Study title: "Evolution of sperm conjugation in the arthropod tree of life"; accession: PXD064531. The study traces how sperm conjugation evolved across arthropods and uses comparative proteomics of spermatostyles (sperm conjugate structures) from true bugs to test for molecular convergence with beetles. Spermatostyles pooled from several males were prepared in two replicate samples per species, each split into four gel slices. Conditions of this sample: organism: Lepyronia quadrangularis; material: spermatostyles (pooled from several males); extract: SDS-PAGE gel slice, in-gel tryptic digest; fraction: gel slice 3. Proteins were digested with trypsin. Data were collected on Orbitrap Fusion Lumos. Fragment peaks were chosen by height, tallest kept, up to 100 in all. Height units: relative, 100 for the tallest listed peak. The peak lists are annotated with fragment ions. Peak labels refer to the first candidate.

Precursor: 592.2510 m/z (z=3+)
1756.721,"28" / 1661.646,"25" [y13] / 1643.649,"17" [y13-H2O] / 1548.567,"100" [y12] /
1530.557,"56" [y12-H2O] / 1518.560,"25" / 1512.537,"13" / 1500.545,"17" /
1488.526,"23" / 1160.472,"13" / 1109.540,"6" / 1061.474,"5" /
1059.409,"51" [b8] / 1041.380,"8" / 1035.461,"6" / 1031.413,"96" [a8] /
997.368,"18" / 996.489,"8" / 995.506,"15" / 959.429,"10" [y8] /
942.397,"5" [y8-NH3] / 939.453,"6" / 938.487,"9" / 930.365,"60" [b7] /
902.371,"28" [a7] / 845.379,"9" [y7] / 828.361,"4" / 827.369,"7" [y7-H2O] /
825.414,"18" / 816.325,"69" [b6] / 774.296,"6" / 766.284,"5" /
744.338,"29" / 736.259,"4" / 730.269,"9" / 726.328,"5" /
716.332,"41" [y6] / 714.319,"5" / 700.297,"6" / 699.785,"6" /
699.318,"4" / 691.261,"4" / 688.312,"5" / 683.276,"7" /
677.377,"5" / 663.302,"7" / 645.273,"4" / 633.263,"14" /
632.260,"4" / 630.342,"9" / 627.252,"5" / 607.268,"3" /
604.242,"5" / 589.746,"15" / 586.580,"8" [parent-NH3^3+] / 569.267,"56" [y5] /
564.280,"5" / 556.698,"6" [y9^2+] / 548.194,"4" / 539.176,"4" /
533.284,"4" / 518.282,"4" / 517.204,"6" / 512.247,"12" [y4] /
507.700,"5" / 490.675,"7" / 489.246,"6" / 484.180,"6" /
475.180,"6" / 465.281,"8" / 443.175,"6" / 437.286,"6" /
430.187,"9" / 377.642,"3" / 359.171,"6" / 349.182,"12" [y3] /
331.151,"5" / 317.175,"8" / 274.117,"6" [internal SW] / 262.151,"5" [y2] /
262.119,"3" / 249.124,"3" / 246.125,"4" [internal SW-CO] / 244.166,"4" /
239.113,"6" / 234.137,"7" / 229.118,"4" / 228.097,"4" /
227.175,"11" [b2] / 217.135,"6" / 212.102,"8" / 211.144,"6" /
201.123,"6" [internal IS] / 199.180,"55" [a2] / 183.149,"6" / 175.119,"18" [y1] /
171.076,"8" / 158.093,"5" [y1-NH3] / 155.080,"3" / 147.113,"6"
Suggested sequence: LISWYDNEFGYSSR and a calcium ion in place of two protons (+37.947 Da), position not fixed by the fragments (good)
Measured neutral mass: 1773.731 Da